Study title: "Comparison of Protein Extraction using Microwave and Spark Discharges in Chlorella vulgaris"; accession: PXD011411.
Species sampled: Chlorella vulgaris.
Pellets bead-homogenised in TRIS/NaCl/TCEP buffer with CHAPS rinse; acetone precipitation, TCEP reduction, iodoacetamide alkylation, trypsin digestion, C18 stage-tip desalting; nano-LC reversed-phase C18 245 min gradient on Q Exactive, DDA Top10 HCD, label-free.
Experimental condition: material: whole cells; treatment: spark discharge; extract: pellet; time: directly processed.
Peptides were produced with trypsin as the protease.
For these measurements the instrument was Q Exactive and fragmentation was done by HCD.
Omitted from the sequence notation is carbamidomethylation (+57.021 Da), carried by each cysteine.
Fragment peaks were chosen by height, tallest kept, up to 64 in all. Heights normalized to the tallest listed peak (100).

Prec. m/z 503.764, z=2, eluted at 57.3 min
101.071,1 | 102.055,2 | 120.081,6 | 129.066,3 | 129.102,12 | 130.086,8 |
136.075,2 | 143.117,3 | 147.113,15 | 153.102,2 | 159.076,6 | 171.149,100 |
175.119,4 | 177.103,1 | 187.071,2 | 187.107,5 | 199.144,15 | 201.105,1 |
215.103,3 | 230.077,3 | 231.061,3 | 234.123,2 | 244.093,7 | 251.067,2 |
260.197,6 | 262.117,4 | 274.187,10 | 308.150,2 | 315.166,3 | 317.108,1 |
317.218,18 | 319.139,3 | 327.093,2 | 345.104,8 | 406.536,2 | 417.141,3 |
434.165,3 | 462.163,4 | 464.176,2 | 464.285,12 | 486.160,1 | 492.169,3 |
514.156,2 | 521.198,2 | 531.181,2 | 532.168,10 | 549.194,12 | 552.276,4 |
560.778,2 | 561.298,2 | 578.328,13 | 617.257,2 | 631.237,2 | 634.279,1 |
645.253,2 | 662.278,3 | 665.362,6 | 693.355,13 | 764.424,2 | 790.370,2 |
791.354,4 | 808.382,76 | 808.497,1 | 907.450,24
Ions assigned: y1 = 147.113, y2 = 260.197, y3 = 317.218, y4 = 464.285, y5 = 578.328, y6 = 693.355, y7 = 808.382, y8 = 907.450, b2 = 199.144, y1-H2O = 129.102, y1-NH3 = 130.086, y5-NH3 = 561.298, y7-H2O = 790.370, y7-NH3 = 791.354, a2 = 171.149, internal-VD-CO = 187.107, internal-VD = 215.103, internal-DN = 230.077, internal-DD = 231.061, internal-NF-CO = 234.123, internal-NF = 262.117, internal-NFG = 319.139, internal-DDN = 345.104, internal-DNFG = 434.165, internal-DDNF = 492.169, imm F = 120.081
Likeliest peptide: VVDDNFGIK
Posterior probability: 99%
Not ruled out: none close
Formula: C45H71N11O15 | Calculated monoisotopic mass: 1005.5131 Da | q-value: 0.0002 | Protein match: Glyceraldehyde-3-phosphate dehydrogenase (D9Q98_008926, A0A9D4YTN3) | Residues: 164-172 | Species: Chlorella vulgaris | Neutral mass: 1005.513 Da